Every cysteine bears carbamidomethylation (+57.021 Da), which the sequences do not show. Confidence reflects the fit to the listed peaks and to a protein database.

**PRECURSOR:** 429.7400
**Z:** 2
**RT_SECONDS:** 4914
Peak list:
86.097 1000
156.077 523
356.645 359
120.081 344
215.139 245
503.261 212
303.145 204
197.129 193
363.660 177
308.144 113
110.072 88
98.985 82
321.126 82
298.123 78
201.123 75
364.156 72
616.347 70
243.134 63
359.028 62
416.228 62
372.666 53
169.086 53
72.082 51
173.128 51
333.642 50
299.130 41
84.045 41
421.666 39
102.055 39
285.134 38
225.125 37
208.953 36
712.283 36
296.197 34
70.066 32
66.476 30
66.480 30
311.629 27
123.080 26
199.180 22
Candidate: ELLSLFH
Conf.: 99%
Could also be: -
Modified residues: none
Theoretical neutral mass: 857.4647 Da
Matched intensity: 63%
Bond coverage: 5 of 6
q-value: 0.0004
Species: Giardia intestinalis
Order not shown by the fragments: E1-L2
Identified fragments: 156.08: y_1 | 303.15: y_2 | 416.23: y_3 | 503.26: y_4 | 616.35: y_5 | 243.13: b_2 | 285.13: y_2-H2O | 225.13: b_2-H2O | 102.06: a_1 | 215.14: a_2 | 173.13: internal LS-CO | 201.12: internal LS | 84.05: Imm-E-H2O | 86.10: Imm-L/I | 110.07: Imm-H | 120.08: Imm-F

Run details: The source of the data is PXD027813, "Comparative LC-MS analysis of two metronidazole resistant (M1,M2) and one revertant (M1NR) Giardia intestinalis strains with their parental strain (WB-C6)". Derived from Giardia lamblia ATCC 50803. Sample conditions: material: trophozoite cells; medium: TYI-S-33; strain: WB-C6; genotype: parental, metronidazole sensitive. The protein sample was treated with trypsin for digestion. The spectra come from Q Exactive Plus, and fragmentation was by HCD.